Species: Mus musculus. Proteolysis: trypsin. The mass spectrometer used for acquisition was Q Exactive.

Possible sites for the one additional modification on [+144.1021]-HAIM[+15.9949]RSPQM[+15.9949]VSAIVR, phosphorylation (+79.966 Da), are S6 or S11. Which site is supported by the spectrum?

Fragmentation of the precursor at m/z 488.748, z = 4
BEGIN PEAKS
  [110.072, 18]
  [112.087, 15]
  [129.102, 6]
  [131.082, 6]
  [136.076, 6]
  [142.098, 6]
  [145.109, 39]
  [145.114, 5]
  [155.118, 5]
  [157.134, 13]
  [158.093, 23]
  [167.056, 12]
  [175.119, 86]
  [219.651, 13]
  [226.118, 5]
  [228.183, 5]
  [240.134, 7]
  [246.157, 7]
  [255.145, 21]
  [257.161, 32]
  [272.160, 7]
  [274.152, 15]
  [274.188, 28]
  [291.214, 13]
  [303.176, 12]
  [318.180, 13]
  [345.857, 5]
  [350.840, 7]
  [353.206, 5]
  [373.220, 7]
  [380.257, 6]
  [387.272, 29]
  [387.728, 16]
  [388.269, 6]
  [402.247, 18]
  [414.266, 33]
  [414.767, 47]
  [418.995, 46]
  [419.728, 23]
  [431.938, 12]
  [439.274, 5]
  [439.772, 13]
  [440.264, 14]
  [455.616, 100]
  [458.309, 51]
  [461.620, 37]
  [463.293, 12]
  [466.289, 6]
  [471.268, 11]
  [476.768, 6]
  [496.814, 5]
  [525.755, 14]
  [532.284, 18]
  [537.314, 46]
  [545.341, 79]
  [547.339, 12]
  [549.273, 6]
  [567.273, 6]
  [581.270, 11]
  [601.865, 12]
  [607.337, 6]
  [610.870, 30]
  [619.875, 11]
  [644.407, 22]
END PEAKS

The residue carrying it is S6: [+144.1021]-HAIM[+15.9949]RS[+79.9663]PQM[+15.9949]VSAIVR. ion(s): y5+ at 545.341, b8++ at 581.270 and y6+ at 644.407 | fits: S6 | does not fit: S11.

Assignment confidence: near certain
Peak labels: 110.072 [imm(H)], 112.087 [imm(R-NH3)], 145.109 [whole tag], 158.093 [y1-NH3+], 175.119 [y1+], 257.161 [y2-NH3+], 272.160 [internal-SAI], 274.188 [y2+], 353.206 [b2+], 387.272 [y3+], 419.728 [b6-H3PO4++], 458.309 [y4+], 466.289 [b3+], 532.284 [b8-H3PO4++], 545.341 [y5+], 581.270 [b8++], 644.407 [y6+]